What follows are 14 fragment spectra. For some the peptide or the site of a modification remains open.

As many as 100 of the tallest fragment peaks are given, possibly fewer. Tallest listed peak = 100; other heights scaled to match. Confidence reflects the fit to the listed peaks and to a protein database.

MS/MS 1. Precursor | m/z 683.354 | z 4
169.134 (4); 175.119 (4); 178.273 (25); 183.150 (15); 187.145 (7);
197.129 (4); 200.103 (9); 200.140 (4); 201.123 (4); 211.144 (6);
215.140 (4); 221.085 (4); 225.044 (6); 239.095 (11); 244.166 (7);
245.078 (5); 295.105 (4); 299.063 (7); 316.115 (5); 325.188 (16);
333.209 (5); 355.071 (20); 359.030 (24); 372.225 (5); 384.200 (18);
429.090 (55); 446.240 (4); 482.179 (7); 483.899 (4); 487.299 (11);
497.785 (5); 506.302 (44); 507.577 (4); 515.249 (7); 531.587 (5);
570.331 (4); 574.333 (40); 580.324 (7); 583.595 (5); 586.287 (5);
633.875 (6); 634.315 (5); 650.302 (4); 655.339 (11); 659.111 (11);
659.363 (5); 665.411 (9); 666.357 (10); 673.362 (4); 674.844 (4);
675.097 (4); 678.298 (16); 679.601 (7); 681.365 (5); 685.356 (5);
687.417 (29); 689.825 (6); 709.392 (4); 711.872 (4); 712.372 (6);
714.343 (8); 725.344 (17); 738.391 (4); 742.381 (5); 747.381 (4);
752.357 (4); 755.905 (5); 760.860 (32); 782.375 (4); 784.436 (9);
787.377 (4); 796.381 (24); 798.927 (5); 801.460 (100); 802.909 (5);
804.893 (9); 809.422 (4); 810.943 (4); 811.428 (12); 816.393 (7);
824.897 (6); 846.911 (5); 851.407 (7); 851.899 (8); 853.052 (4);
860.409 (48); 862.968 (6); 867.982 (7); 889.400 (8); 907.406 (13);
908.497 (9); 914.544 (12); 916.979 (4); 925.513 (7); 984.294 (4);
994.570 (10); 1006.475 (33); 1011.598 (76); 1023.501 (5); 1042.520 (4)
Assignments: 244.166 is y(2)+, 487.299 is y(4)+, 574.333 is y(5)+, 687.417 is y(6)+, 801.460 is y(7)+, 914.544 is y(8)+, 1011.598 is y(9)+, 506.302 is y(9)++, 570.331 is y(10)++, 798.927 is y(15)++, 862.968 is y(16)++, 482.179 is b(4)+, 678.298 is b(6)+, 907.406 is b(8)+, 1006.475 is b(9)+, 689.825 is b(12)++, 725.344 is b(13)++, 483.899 is b(13)+++, 760.860 is b(14)++, 507.577 is b(14)+++, 796.381 is b(15)++, 860.409 is b(16)++, 784.436 is y(7)-NH3+, 994.570 is y(9)-NH3+, 497.785 is y(9)-NH3++, 384.200 is b(4)-H3PO4+, 580.324 is b(6)-H3PO4+, 681.365 is b(7)-H3PO4+, 809.422 is b(8)-H3PO4+, 889.400 is b(8)-H2O+, 908.497 is b(9)-H3PO4+, 711.872 is b(14)-H3PO4++, 787.377 is b(15)-H2O++, 811.428 is b(16)-H3PO4++, 851.407 is b(16)-H2O++, 851.899 is b(16)-NH3++, 650.302 is a(6)+, 169.134 is PV-CO internal, 183.150 is PL-CO internal, 197.129 is PV internal, 200.103 is AQ internal, 201.123 is VT internal, 211.144 is PL internal, 245.078 is DE internal, 316.115 is DEA internal, 325.188 is PLN internal, 712.372 is b(14)-H3PO4++ isotope
Top hit: RGTS[Phospho]PVTQVKDEAAAQPLNLSSRPK
Match confidence: medium
Lower-ranked matches: RGT[Phospho]SPVTQVKDEAAAQPLNLSSRPK, very low
Too few site-determining ions to place the modification firmly.

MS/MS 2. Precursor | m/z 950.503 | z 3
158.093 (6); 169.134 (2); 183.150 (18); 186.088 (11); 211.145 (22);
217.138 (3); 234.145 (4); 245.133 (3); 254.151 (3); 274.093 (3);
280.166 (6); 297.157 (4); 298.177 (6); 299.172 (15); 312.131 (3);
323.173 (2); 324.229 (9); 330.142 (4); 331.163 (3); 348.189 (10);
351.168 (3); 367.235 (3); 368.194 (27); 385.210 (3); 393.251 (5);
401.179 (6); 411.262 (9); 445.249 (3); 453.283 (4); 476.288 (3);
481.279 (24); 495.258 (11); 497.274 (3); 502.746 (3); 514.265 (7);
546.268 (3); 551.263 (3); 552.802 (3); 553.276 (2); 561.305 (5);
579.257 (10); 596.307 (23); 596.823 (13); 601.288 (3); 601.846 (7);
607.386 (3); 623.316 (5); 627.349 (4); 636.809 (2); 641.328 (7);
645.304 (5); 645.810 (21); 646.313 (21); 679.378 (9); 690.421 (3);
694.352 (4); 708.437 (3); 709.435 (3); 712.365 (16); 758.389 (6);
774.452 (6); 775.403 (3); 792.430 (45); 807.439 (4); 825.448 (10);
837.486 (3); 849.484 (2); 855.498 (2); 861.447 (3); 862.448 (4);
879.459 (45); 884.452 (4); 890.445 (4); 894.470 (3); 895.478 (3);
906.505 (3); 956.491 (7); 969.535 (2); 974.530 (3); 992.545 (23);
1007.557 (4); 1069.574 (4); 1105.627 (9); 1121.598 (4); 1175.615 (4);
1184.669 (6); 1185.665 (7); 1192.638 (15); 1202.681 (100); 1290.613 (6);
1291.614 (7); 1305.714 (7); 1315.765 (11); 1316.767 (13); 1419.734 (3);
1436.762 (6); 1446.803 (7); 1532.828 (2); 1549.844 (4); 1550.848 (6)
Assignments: 234.145 is y(2)+, 348.189 is y(3)+, 495.258 is y(4)+, 596.307 is y(5)+, 792.430 is y(7)+, 879.459 is y(8)+, 992.545 is y(9)+, 1105.627 is y(10)+, 1202.681 is y(11)+, 601.846 is y(11)++, 1315.765 is y(12)+, 1446.803 is y(13)+, 186.088 is b(2)+, 299.172 is b(3)+, 579.257 is b(5)+, 890.445 is b(8)+, 1290.613 is b(13)+, 331.163 is y(3)-NH3+, 775.403 is y(7)-NH3+, 861.447 is y(8)-H2O+, 974.530 is y(9)-H2O+, 1184.669 is y(11)-H2O+, 1185.665 is y(11)-NH3+, 368.194 is b(4)-H3PO4+, 481.279 is b(5)-H3PO4+, 679.378 is b(7)-H3PO4+, 849.484 is b(9)-H3PO4+, 906.505 is b(10)-H3PO4+, 1121.598 is b(12)-H3PO4+, 1305.714 is b(14)-H3PO4+, 1436.762 is b(15)-H3PO4+, 1549.844 is b(16)-H3PO4+, 158.093 is a(2)+, 551.263 is a(5)+, 862.448 is a(8)+, 183.150 is LP-CO internal, 211.145 is LP internal, 217.138 is LM-CO internal, 245.133 is LM internal, 280.166 is LSP-H2O internal, 298.177 is LSP internal, 324.229 is LPL internal, 330.142 is GGSQ internal, 385.210 is SPVT internal, 411.262 is PLLS internal, 445.249 is PVTF internal, 607.386 is PLLSPV internal, 646.313 is PVTFNS internal, 1291.614 is b(13)+ isotope, 1316.767 is y(12)+ isotope, 1550.848 is b(16)-H3PO4+ isotope
Top hit: NAIS[Phospho]LPTIGGSQALMLPLLSPVTFNSK
Match confidence: fairly high
Lower-ranked matches: NAISLPT[Phospho]IGGSQALMLPLLSPVTFNSK, very low
Too few site-determining ions to place the modification firmly.
Calculated monoisotopic mass: 2848.4810 Da
Explained intensity: 71%
Backbone bonds with an ion: 16 of 26

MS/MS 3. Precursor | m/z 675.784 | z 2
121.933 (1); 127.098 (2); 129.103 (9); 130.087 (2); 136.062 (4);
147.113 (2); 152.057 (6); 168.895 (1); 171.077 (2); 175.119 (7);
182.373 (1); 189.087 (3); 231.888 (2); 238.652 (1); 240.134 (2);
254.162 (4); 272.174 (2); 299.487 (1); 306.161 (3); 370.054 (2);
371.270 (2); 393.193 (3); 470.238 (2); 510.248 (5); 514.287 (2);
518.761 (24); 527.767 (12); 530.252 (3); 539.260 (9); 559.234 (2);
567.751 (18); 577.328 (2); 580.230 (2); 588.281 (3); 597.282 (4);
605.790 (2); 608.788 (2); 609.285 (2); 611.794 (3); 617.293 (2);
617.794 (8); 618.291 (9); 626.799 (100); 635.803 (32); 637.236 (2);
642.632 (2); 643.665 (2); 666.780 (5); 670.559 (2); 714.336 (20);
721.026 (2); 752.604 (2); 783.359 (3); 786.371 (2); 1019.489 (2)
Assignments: 175.119 is y(1)+, 306.161 is y(2)+, 393.193 is y(3)+, 530.252 is y(4)+, 714.336 is y(6)+, 567.751 is y(9)++, 470.238 is b(4)+, 637.236 is b(5)+, 783.359 is y(7)-H3PO4+, 518.761 is y(9)-H3PO4++, 559.234 is y(9)-NH3++, 539.260 is b(5)-H3PO4+, 189.087 is a(2)+, 626.799 is parent-H3PO4++, 666.780 is parent-H2O++, 254.162 is PR internal
Top hit: SEPRS[Phospho]PSHSMR
Match confidence: high
Lower-ranked matches: nothing close
Calculated monoisotopic mass: 1349.5547 Da
Explained intensity: 59%
Backbone bonds with an ion: 7 of 10

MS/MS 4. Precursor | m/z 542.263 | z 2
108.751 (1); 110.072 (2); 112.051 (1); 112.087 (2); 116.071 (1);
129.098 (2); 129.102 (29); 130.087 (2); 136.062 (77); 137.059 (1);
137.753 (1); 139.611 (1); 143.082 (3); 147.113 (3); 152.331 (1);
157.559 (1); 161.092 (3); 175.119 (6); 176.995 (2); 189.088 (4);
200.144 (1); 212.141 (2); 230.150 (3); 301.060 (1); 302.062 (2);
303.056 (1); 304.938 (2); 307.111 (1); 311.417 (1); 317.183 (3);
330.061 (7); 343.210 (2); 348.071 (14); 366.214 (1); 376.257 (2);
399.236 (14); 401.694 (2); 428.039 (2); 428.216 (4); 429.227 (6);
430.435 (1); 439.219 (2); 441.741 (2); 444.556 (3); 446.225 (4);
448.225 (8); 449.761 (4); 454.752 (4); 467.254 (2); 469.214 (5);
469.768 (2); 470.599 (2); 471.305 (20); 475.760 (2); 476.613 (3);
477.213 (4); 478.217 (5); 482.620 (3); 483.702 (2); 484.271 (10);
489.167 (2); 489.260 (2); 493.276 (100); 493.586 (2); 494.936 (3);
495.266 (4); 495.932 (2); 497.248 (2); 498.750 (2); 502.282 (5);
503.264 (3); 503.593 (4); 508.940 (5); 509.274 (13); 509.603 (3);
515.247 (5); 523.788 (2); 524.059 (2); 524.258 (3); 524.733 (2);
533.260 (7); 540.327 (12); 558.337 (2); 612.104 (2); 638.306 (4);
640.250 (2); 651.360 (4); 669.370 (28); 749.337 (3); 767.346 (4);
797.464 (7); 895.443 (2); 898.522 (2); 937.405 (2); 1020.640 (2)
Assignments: no assignments
Top hit: unidentified

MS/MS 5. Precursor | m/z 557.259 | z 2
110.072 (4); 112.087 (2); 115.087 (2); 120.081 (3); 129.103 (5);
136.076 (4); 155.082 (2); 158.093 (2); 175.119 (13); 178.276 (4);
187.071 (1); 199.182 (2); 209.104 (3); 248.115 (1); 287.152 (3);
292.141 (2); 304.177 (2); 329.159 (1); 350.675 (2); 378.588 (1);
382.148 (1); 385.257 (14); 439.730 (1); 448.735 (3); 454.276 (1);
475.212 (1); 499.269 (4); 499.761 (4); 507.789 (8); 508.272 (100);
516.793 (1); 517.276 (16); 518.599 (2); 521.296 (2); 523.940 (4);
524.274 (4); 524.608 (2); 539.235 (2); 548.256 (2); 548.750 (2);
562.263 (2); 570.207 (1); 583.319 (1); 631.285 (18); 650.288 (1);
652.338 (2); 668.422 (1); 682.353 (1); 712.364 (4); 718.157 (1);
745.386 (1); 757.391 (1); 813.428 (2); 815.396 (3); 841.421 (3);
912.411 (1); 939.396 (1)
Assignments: 175.119 is y(1)+, 304.177 is b(2)+, 939.396 is b(7)+, 158.093 is y(1)-NH3+, 475.212 is y(7)-NH3++, 287.152 is b(2)-NH3+, 583.319 is b(5)-H3PO4+, 712.364 is b(6)-H3PO4+, 841.421 is b(7)-H3PO4+, 508.272 is parent-H3PO4++, 548.256 is parent-H2O++, 548.750 is parent-NH3++, 112.087 is imm(R-NH3), 120.081 is imm(F)
Top hit: FRPS[Phospho]LEER
Match confidence: high
Lower-ranked matches: nothing close
Calculated monoisotopic mass: 1112.5016 Da
Explained intensity: 50%
Backbone bonds with an ion: 2 of 7

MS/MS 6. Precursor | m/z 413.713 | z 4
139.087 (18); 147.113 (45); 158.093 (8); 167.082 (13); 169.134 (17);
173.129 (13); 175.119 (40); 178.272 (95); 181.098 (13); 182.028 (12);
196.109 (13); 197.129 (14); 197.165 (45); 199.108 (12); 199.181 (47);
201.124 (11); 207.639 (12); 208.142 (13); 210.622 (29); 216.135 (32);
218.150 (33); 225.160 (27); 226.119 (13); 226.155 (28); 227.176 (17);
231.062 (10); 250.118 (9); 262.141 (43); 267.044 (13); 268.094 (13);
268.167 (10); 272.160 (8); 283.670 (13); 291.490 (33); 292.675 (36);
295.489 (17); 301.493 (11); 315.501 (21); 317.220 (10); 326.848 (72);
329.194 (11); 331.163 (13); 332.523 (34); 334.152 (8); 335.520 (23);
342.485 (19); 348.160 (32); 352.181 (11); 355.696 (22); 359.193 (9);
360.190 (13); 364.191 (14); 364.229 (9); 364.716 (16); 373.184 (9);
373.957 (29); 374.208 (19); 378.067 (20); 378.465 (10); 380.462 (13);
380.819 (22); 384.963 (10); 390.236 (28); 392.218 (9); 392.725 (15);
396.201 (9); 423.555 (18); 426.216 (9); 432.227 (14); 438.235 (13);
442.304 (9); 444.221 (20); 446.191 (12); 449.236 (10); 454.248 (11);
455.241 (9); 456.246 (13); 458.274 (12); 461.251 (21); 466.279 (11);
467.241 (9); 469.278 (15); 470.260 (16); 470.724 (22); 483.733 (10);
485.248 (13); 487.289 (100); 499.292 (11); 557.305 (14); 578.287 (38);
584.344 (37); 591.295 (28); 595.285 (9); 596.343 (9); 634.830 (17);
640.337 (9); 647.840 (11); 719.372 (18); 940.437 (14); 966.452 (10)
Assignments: no assignments
Top hit: none found

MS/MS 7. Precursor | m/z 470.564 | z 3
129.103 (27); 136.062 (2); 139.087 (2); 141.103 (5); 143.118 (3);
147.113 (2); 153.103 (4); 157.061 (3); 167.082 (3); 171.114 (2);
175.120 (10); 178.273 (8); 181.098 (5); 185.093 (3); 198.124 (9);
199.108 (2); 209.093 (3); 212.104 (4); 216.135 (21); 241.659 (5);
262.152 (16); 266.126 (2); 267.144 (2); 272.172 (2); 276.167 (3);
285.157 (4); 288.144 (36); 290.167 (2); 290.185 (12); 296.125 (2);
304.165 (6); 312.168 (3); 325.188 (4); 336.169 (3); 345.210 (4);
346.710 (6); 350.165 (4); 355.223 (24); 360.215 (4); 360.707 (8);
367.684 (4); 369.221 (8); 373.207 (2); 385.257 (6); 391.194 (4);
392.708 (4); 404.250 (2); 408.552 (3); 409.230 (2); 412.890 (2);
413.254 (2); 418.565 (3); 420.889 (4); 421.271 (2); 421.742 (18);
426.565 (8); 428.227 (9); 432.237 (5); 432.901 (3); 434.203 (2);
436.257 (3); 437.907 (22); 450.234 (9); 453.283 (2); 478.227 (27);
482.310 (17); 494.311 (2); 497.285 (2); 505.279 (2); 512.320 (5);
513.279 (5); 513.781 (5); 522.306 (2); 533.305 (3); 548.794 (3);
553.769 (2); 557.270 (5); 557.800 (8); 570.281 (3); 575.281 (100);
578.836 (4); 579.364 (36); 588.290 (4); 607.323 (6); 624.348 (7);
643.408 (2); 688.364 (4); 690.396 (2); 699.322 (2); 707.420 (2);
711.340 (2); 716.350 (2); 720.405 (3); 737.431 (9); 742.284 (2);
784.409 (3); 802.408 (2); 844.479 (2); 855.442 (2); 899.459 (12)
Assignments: no assignments
Top hit: no confident match

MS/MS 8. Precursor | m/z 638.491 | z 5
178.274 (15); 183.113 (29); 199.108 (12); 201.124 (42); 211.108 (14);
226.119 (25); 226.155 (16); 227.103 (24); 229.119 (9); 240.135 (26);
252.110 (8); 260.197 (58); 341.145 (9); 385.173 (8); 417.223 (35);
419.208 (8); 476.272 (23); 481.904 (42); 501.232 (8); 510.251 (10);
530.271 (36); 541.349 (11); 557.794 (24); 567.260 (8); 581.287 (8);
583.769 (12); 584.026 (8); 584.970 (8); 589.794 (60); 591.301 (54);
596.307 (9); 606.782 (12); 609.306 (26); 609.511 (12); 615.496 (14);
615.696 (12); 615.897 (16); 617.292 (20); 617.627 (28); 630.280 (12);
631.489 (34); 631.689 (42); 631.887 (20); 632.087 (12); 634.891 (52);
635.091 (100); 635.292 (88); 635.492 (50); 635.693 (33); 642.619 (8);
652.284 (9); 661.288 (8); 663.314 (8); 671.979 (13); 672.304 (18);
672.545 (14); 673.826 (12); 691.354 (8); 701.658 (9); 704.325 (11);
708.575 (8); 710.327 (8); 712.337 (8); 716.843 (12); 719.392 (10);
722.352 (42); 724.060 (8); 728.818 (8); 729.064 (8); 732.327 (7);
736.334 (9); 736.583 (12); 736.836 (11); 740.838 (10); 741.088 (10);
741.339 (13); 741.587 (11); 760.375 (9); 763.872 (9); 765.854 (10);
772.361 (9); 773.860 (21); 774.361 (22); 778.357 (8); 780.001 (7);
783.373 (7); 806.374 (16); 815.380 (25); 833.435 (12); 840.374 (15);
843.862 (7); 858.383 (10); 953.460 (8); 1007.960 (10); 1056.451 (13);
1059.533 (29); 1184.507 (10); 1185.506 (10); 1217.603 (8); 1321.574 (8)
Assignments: 260.197 is y(2)+, 476.272 is y(4)+, 591.301 is y(5)+, 719.392 is y(6)+, 833.435 is y(7)+, 417.223 is y(7)++, 1059.533 is y(9)+, 530.271 is y(9)++, 1217.603 is y(11)+, 609.306 is y(11)++, 673.826 is y(12)++, 722.352 is y(13)++, 481.904 is y(13)+++, 617.292 is y(16)+++, 229.119 is b(2)+, 858.383 is b(7)+, 763.872 is y(14)-H3PO4++, 211.108 is b(2)-H2O+, 596.307 is b(5)-H2O+, 840.374 is b(7)-H2O+, 1184.507 is b(10)-H2O+, 1321.574 is b(11)-H2O+, 661.288 is b(11)-H2O++, 773.860 is b(13)-H2O++, 1056.451 is b(18)-H2O++, 201.124 is a(2)+, 634.891 is parent-H2O^5, 635.091 is parent-NH3^5, 199.108 is PE-CO internal, 226.155 is PK internal, 227.103 is PE internal, 252.110 is NH internal, 341.145 is PEN internal, 385.173 is PESA internal, 501.232 is KQED internal, 617.627 is y(16)+++ isotope, 635.292 is parent-NH3^5 isotope, 635.492 is parent-NH3^5 2nd isotope, 635.693 is parent-NH3^5 3rd isotope, 774.361 is b(13)-H2O++ isotope, 1185.506 is b(10)-H2O+ isotope
Top hit: EVEKQEDTENHPKT[Phospho]PESAPENKDSELK
Match confidence: low
Lower-ranked matches: EVEKQEDT[Phospho]ENHPKTPESAPENKDSELK, low
Too few site-determining ions to place the modification firmly.

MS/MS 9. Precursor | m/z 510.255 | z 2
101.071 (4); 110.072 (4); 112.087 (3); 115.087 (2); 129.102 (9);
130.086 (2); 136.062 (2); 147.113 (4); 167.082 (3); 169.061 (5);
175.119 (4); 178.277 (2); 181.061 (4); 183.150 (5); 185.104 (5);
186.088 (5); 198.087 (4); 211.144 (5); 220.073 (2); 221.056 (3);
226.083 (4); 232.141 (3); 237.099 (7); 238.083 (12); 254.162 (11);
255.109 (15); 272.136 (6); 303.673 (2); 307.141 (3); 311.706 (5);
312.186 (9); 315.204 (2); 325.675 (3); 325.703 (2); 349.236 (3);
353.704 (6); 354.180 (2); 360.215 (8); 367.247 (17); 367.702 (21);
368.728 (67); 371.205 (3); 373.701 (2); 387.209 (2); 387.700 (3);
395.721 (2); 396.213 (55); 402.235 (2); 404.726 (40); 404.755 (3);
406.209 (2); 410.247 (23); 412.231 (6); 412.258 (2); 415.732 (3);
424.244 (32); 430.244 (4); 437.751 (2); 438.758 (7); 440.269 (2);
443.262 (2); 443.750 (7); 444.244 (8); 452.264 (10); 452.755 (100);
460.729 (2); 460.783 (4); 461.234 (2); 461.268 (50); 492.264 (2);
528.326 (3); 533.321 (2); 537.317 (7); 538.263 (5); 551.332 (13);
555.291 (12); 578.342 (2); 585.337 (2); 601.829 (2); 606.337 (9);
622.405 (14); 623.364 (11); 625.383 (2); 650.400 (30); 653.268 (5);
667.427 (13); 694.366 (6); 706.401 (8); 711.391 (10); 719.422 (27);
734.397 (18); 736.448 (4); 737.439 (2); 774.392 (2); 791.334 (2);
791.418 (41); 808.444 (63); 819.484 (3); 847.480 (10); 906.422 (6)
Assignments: no assignments
Top hit: unidentified

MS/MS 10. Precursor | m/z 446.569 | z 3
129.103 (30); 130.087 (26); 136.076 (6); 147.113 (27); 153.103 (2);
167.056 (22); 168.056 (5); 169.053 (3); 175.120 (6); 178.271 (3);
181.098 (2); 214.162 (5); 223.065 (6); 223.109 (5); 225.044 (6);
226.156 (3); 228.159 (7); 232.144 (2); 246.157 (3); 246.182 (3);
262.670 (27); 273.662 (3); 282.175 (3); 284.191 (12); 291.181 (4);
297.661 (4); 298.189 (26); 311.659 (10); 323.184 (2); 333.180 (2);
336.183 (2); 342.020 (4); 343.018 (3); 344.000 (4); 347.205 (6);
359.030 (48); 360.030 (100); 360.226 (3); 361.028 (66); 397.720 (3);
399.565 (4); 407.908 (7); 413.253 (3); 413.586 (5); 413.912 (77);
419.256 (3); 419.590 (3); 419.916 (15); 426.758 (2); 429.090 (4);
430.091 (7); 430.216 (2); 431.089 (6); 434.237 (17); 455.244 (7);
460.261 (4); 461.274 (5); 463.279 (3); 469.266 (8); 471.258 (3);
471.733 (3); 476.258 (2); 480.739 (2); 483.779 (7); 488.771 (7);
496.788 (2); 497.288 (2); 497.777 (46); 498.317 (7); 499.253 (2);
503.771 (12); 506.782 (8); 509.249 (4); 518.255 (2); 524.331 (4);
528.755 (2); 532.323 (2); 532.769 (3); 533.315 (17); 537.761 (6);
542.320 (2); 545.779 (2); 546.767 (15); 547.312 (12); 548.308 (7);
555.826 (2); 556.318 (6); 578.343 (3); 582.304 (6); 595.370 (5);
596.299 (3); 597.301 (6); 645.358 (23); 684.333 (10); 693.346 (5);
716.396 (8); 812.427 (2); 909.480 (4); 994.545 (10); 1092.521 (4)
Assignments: no assignments
Top hit: none found

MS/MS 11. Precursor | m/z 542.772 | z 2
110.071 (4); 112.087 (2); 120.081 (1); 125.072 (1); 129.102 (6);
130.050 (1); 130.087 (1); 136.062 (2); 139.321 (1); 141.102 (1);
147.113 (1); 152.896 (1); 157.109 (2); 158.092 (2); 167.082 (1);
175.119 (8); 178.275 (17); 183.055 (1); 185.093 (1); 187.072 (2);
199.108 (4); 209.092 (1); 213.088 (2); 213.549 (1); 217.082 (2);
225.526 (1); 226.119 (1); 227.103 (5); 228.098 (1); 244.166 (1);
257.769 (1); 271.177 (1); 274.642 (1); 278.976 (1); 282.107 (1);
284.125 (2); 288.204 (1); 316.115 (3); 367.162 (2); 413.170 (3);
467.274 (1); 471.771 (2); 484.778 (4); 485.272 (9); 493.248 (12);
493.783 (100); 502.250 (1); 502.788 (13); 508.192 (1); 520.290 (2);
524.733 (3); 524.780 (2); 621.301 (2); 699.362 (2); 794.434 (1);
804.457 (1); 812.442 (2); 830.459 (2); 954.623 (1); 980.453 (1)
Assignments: 175.119 is y(1)+, 288.204 is y(2)+, 520.290 is y(4)+, 157.109 is y(1)-H2O+, 158.092 is y(1)-NH3+, 271.177 is y(2)-NH3+, 830.459 is y(7)-H3PO4+, 467.274 is b(4)-H3PO4+, 699.362 is b(6)-H3PO4+, 812.442 is b(7)-H3PO4+, 493.783 is parent-H3PO4++, 112.087 is imm(R-NH3)
Top hit: RQLS[Phospho]MTLR
Match confidence: fairly high
Lower-ranked matches: RQLSMT[Phospho]LR, very low
Too few site-determining ions to place the modification firmly.
Calculated monoisotopic mass: 1083.5260 Da
Explained intensity: 49%
Backbone bonds with an ion: 3 of 7

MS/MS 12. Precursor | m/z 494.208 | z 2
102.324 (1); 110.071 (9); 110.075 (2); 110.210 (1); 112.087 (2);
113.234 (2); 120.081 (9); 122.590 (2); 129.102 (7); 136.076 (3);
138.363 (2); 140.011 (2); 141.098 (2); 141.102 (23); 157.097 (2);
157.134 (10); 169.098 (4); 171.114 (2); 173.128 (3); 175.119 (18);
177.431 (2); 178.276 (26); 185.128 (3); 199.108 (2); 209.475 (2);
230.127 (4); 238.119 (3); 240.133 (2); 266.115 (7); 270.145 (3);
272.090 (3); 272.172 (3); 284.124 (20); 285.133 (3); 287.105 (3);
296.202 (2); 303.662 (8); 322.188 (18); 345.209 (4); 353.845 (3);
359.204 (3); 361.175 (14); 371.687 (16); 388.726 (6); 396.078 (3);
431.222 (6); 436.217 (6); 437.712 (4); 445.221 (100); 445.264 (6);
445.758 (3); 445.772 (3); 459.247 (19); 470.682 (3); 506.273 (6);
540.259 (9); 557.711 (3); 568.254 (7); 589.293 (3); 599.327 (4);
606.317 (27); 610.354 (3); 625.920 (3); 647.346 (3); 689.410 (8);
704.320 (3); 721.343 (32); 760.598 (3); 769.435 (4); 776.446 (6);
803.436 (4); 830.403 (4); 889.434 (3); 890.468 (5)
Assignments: 175.119 is y(1)+, 322.188 is y(2)+, 459.247 is y(3)+, 606.317 is y(4)+, 303.662 is y(4)++, 721.343 is y(5)+, 361.175 is y(5)++, 589.293 is y(4)-NH3+, 704.320 is y(5)-NH3+, 169.098 is b(2)-H3PO4+, 284.124 is b(3)-H3PO4+, 568.254 is b(5)-H3PO4+, 140.011 is a(1)+, 445.221 is parent-H3PO4++, 285.133 is FH internal, 110.071 is imm(H), 112.087 is imm(R-NH3), 120.081 is imm(F)
Top hit: S[Phospho]VDFHFR
Match confidence: high
Lower-ranked matches: nothing close
Calculated monoisotopic mass: 986.4011 Da
Explained intensity: 53%
Backbone bonds with an ion: 5 of 6

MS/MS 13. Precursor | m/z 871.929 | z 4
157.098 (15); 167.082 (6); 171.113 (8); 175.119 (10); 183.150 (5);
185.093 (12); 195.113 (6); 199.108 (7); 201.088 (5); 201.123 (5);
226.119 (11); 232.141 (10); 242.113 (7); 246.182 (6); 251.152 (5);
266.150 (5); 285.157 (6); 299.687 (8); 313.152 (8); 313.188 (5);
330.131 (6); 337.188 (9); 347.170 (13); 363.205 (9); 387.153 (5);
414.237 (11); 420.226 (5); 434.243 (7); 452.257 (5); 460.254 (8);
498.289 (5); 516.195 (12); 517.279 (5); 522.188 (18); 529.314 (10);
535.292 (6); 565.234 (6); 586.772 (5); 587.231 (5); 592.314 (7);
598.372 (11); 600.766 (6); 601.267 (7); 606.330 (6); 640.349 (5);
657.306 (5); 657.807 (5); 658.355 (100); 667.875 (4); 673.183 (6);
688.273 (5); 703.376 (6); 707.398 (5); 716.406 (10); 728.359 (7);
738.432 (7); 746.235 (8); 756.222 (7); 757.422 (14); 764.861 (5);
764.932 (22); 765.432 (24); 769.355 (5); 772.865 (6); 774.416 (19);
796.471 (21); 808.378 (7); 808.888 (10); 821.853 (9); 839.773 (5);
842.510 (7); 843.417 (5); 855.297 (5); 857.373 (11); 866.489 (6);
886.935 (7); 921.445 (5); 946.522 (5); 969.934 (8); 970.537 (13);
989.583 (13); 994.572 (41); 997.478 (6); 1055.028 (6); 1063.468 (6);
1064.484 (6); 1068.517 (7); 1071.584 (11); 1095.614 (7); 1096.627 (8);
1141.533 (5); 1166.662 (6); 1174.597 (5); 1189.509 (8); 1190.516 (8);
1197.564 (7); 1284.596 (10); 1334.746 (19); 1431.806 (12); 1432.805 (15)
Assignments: no assignments
Top hit: no peptide assigned

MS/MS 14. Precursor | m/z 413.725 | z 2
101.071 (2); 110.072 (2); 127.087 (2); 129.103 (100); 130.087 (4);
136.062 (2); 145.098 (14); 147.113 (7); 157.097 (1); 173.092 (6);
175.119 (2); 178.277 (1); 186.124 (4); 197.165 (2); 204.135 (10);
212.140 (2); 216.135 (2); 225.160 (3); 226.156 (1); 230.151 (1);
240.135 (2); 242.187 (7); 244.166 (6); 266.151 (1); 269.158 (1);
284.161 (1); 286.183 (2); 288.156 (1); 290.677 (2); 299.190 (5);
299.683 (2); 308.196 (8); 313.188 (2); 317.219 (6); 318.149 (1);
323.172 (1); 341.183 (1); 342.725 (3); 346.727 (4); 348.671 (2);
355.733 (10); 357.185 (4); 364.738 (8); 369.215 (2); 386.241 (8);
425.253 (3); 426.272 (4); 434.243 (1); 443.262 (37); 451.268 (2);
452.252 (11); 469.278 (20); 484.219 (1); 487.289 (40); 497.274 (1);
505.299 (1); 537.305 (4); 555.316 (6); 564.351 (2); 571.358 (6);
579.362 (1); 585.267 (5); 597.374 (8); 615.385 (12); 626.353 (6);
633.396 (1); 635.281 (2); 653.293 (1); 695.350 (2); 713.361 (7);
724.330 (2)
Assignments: 147.113 is y(1)+, 204.135 is y(2)+, 317.219 is y(3)+, 484.219 is y(4)+, 585.267 is y(5)+, 713.361 is y(6)+, 357.185 is y(6)++, 242.187 is b(2)+, 129.103 is y(1)-H2O+, 130.087 is y(1)-NH3+, 186.124 is y(2)-H2O+, 386.241 is y(4)-H3PO4+, 487.289 is y(5)-H3PO4+, 615.385 is y(6)-H3PO4+, 695.350 is y(6)-H2O+, 308.196 is y(6)-H3PO4++, 348.671 is y(6)-NH3++, 225.160 is b(2)-NH3+, 364.738 is parent-H3PO4++
Top hit: LKTS[Phospho]LGK
Match confidence: high
Lower-ranked matches: nothing close
Calculated monoisotopic mass: 825.4361 Da
Explained intensity: 53%
Backbone bonds with an ion: 6 of 6

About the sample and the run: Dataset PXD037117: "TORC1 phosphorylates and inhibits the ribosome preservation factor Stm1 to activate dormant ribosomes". The study covers Saccharomyces cerevisiae and Homo sapiens. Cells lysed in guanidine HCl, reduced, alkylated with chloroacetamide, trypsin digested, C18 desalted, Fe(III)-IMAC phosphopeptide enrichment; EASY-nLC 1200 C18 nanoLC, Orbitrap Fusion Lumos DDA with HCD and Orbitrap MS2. The mass spectrometer was Orbitrap Fusion Lumos.